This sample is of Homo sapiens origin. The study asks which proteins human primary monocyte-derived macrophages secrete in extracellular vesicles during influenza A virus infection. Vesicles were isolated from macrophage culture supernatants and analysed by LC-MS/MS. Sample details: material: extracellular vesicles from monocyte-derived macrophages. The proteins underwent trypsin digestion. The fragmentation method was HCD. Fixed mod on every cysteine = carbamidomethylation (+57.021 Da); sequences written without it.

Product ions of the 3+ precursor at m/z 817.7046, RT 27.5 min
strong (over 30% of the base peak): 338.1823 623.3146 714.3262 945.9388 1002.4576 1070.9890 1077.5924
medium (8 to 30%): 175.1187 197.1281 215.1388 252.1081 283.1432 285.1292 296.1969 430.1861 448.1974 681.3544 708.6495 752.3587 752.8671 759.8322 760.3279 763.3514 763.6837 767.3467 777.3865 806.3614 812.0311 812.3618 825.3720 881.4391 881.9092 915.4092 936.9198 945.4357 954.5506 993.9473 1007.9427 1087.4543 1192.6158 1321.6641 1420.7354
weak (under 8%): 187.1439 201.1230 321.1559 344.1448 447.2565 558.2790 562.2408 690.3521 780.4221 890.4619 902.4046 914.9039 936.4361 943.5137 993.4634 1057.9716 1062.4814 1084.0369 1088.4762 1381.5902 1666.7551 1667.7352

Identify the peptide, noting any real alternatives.
- YFHNQEEFLRFDSDVGEYR, confident

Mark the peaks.
175.1187: y1, 252.1081: int. HN, 283.1432: a2, 321.1559: y2-17, 338.1823: y2, 430.1861: b3-18, 448.1974: b3, 562.2408: b4, 623.3146: y5, 714.3262: y17^3, 752.3587: y12^2, 752.8671: y12^2 isotope, 763.3514: y18^3, 763.6837: y18^3 isotope, 812.0311: precursor-17^3, 812.3618: precursor-17^3 isotope, 825.3720: y7, 914.9039: b14^2, 915.4092: b14^2 isotope, 936.4361: y15-18^2, 936.9198: y15-17^2, 945.4357: y15^2, 945.9388: y15^2 isotope, 993.9473: y16-17^2, 1002.4576: y16^2, 1062.4814: y17-17^2, 1070.9890: y17^2